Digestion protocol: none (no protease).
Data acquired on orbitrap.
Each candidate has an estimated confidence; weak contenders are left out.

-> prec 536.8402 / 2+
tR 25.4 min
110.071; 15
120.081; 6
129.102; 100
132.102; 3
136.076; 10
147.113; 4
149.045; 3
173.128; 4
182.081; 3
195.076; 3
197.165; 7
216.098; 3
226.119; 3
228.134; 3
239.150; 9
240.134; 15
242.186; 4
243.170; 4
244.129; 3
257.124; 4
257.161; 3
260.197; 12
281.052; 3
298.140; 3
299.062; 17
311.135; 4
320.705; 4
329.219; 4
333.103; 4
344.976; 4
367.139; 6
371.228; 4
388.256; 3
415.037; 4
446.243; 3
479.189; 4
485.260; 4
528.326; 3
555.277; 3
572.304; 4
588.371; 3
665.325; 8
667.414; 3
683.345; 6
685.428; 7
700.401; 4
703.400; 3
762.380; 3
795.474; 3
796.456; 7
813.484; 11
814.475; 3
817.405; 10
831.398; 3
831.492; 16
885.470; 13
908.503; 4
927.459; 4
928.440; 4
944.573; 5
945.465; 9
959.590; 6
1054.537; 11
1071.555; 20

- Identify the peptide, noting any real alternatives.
  * KIKDTVQKL	99%

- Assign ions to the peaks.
  132.102 y1, 242.186 b2, 243.170 y2-NH3, 260.197 y2, 371.228 y3-NH3, 388.256 y3, 528.326 precursor-NH3 2+, 588.371 y5, 667.414 b6-H2O, 685.428 b6, 703.400 y6, 795.474 b7-H2O, 796.456 b7-NH3, 813.484 b7, 831.492 y7, 944.573 y8

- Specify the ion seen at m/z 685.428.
  At m/z 685.428 the ion is b6, which denotes the first 6 residues (KIKDTV), charge 1+.

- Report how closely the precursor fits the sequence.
  m/z (calc) = 536.8399; error = +0.6 ppm.

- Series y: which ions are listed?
  y1, y2, y3, y5, y6, y7 and y8.

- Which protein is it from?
  E3 ubiquitin-protein transferase RMND5B (RMND5B, Q96G75), residues 67 to 75.